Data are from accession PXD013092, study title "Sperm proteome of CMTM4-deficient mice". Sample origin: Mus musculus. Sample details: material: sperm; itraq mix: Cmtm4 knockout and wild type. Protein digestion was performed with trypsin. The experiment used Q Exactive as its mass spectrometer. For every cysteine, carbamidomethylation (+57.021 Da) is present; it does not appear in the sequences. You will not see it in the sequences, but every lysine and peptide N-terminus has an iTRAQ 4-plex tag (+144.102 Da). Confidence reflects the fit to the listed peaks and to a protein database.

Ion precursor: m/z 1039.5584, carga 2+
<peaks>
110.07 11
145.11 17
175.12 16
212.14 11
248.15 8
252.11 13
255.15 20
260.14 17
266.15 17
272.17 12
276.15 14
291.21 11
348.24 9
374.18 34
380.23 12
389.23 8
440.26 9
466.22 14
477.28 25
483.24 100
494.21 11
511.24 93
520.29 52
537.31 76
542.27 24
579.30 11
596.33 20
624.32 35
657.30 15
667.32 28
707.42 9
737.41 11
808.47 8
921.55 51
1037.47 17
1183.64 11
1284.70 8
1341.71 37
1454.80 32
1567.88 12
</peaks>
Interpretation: DNHLLGTFDLTGIPPAPR [firm]
Modified residues: only the fixed ones
Share of listed intensity explained: 78%
Bond coverage: 14 of 17
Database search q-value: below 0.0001
Protein: Endoplasmic reticulum chaperone BiP (Hspa5, P20029)
Order taken from the database: F8-D9, G12-I13, P15-A16
Annotated peaks:
<peaks>
110.07 11 [H immonium]
145.11 17 [whole tag]
175.12 16 [y1]
212.14 11 [?]
248.15 8 [?]
252.11 13 [internal NH]
255.15 20 [y2-NH3]
260.14 17 [b1]
266.15 17 [internal PPA]
272.17 12 [y2]
276.15 14 [?]
291.21 11 [?]
348.24 9 [?]
374.18 34 [b2]
380.23 12 [?]
389.23 8 [?]
440.26 9 [y4]
466.22 14 [?]
477.28 25 [?]
483.24 100 [a3]
494.21 11 [b3-NH3]
511.24 93 [b3]
520.29 52 [y5-NH3]
537.31 76 [y5]
542.27 24 [?]
579.30 11 [?]
596.33 20 [a4]
624.32 35 [b4]
657.30 15 [?]
667.32 28 [?]
707.42 9 [y7]
737.41 11 [b5]
808.47 8 [y8]
921.55 51 [y9]
1037.47 17 [?]
1183.64 11 [y11]
1284.70 8 [y12]
1341.71 37 [y13]
1454.80 32 [y14]
1567.88 12 [y15]
</peaks>